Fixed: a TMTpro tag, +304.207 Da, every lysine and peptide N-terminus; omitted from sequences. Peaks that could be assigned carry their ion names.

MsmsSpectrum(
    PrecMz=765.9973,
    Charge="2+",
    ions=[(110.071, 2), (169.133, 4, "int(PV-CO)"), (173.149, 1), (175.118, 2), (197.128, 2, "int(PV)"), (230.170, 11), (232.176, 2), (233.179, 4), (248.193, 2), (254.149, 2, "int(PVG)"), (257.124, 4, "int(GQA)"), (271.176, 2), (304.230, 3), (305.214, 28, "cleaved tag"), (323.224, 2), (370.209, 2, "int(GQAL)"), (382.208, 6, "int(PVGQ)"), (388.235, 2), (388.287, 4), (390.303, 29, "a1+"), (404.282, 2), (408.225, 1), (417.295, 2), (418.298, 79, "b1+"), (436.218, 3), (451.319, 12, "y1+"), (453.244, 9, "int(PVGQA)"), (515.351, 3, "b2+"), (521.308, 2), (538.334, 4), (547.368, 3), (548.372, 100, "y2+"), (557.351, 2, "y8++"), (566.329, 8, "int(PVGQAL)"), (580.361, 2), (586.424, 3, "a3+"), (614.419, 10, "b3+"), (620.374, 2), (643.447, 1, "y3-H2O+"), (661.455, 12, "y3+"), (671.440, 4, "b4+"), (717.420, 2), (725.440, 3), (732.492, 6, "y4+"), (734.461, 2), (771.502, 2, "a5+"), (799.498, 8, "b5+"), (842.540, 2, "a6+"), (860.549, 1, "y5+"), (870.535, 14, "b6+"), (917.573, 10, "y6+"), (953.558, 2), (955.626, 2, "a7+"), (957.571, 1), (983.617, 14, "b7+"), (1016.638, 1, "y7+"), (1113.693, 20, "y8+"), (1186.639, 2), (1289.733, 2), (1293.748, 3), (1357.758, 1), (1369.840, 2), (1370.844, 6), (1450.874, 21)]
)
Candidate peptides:
#1 LPVGQALPK (99%)
Measured neutral mass: 1529.980 Da

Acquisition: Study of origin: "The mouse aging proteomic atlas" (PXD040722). The sample was obtained from Mus musculus. Conditions of this sample: strain: C57BL/6J; genotype: wild type; mixed in run: ages 6, 15, 24 and 30 months. Enzyme: trypsin. Spectrometer: Orbitrap Fusion Lumos.